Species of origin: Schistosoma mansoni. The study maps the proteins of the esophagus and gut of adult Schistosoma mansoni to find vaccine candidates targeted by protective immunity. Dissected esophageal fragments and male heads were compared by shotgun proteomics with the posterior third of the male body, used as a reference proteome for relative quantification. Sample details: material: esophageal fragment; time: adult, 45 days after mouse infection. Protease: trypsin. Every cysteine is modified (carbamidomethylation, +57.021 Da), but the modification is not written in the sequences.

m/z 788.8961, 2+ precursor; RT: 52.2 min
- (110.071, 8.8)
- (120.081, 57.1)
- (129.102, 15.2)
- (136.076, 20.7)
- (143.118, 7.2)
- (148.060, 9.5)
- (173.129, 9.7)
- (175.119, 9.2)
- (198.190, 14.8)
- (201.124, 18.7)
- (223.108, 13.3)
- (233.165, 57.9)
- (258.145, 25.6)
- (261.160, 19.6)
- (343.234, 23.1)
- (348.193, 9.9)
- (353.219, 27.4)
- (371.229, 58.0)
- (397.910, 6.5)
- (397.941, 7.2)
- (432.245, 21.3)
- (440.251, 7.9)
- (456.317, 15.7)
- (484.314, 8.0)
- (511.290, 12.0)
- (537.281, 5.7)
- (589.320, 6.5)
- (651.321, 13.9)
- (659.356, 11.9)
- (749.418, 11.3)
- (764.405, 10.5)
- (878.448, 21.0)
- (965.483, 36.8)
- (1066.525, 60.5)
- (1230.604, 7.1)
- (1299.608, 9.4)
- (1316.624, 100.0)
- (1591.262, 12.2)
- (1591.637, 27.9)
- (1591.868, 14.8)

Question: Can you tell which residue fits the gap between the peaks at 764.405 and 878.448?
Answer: For a gap of 114.043, the match is asparagine (N), with residue mass 114.043.

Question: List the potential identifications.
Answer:
1. FISYTSNLNFSQR (99%)

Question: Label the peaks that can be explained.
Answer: 175.119 = y1 | 537.281 = y4 | 651.321 = y5 | 764.405 = y6 | 878.448 = y7 | 965.483 = y8 | 1066.525 = y9 | 1316.624 = y11 | 261.160 = b2 | 348.193 = b3 | 1299.608 = y11-NH3 | 233.165 = a2 | 173.129 = int(IS-CO) | 201.124 = int(IS) | 120.081 = imm. F | 136.076 = imm. Y

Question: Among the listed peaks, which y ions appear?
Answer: y1, y4, y5, y6, y7, y8, y9 and y11.

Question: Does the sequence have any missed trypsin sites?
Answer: Missed sites: 0.

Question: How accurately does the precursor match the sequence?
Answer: +6.0 ppm, based on a calculated m/z of 788.8914.

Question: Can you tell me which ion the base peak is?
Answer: Ion y11 is the peak at m/z 1316.624: the last 11 residues (SYTSNLNFSQR), charge 1+.